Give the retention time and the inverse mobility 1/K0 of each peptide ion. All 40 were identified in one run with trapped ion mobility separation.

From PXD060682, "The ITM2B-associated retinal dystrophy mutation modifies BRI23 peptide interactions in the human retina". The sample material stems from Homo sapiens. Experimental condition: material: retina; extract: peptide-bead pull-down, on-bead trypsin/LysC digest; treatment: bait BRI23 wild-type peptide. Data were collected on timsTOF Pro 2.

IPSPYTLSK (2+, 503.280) RT 20.5 min; 1/K0 = 0.829
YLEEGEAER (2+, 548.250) RT 9.3 min; 1/K0 = 0.861
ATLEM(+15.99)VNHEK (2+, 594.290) RT 7.3 min; 1/K0 = 0.923
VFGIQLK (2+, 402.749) RT 29.5 min; 1/K0 = 0.763
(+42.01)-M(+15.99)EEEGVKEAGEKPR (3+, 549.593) RT 8.6 min; 1/K0 = 0.849
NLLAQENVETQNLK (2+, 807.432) RT 22.9 min; 1/K0 = 1.068
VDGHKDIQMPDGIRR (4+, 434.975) RT 13.8 min; 1/K0 = 0.766
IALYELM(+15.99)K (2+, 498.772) RT 34.6 min; 1/K0 = 0.837
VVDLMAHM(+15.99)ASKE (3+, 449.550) RT 22.5 min; 1/K0 = 0.757
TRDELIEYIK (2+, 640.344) RT 26.0 min; 1/K0 = 0.978
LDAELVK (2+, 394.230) RT 15.2 min; 1/K0 = 0.753
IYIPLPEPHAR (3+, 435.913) RT 30.0 min; 1/K0 = 0.794
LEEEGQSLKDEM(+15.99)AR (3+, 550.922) RT 15.1 min; 1/K0 = 0.832
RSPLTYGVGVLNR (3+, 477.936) RT 25.6 min; 1/K0 = 0.793
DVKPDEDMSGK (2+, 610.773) RT 7.5 min; 1/K0 = 0.898
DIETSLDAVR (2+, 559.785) RT 24.8 min; 1/K0 = 0.889
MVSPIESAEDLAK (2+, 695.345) RT 31.3 min; 1/K0 = 1.019
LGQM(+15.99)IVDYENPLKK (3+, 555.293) RT 29.0 min; 1/K0 = 0.817
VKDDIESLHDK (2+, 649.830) RT 9.2 min; 1/K0 = 0.947
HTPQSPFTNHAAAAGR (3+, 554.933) RT 10.4 min; 1/K0 = 0.857
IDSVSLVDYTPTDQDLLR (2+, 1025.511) RT 36.4 min; 1/K0 = 1.200
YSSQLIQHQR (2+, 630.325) RT 10.3 min; 1/K0 = 0.946
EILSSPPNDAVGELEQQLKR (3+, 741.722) RT 35.6 min; 1/K0 = 1.019
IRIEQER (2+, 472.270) RT 7.9 min; 1/K0 = 0.824
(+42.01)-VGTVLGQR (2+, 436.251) RT 25.2 min; 1/K0 = 0.801
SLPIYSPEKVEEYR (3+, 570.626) RT 26.1 min; 1/K0 = 0.872
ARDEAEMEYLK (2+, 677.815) RT 16.0 min; 1/K0 = 0.983
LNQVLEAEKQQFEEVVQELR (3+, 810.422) RT 42.1 min; 1/K0 = 1.052
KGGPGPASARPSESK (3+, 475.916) RT 5.0 min; 1/K0 = 0.779
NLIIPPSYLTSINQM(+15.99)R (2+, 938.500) RT 37.6 min; 1/K0 = 1.171
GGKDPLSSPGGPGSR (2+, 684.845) RT 9.7 min; 1/K0 = 0.959
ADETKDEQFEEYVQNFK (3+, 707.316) RT 32.1 min; 1/K0 = 0.939
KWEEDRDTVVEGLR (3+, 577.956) RT 18.7 min; 1/K0 = 0.851
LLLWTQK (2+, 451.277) RT 30.4 min; 1/K0 = 0.803
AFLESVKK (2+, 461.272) RT 12.5 min; 1/K0 = 0.809
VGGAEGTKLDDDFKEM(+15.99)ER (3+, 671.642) RT 22.2 min; 1/K0 = 0.932
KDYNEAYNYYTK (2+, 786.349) RT 14.9 min; 1/K0 = 1.039
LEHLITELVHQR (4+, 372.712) RT 26.3 min; 1/K0 = 0.753
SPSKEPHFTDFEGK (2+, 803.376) RT 15.5 min; 1/K0 = 1.031
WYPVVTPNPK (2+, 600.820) RT 26.4 min; 1/K0 = 0.920